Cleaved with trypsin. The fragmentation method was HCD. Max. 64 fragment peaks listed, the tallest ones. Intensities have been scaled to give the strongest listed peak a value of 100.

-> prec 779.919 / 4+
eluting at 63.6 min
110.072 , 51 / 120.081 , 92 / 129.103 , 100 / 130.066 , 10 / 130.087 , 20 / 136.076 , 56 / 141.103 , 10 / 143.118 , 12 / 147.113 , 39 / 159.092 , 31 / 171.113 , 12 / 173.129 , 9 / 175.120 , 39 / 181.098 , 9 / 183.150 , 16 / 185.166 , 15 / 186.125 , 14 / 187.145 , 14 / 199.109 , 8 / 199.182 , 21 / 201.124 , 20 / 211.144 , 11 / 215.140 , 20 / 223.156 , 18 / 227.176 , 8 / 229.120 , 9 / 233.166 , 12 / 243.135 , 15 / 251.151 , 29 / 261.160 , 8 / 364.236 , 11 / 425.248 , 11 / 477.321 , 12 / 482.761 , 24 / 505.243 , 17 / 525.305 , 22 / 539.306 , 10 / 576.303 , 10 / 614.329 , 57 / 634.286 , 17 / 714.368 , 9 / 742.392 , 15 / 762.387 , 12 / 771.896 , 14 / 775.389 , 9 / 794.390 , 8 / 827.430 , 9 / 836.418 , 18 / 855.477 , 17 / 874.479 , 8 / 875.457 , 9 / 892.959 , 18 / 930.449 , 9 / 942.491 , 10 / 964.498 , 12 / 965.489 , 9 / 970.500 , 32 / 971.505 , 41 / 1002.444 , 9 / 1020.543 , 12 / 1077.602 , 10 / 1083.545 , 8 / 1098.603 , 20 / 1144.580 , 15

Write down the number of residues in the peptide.
27 residues long.

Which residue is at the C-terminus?
Arginine (R).

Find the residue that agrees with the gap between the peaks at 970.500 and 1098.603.
The spacing of 128.103 matches lysine (K), whose residue mass is 128.095.

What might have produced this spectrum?
HLILKEDDIVGVLETDDIKDLQPLNDR
Match probability: 0.99

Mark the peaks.
175.120 -> y1 | 614.329 -> y5 | 742.392 -> y6 | 855.477 -> y7 | 970.500 -> y8 | 1098.603 -> y9 | 771.896 -> y13^2+ | 836.418 -> y14^2+ | 892.959 -> y15^2+ | 942.491 -> y16^2+ | 1020.543 -> y18^2+ | 251.151 -> b2 | 364.236 -> b3 | 477.321 -> b4 | 425.248 -> b7^2+ | 482.761 -> b8^2+ | 1077.602 -> b9 | 539.306 -> b9^2+ | 223.156 -> a2 | 110.072 -> imm(H)

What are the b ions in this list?
b2, b3, b4, b7, b8 and b9.

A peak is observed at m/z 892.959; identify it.
Assignment for m/z 892.959: y15^2+, i.e. the last 15 residues (LETDDIKDLQPLNDR), charge 2+.

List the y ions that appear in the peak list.
y1, y5, y6, y7, y8, y9, y13, y14, y15, y16 and y18.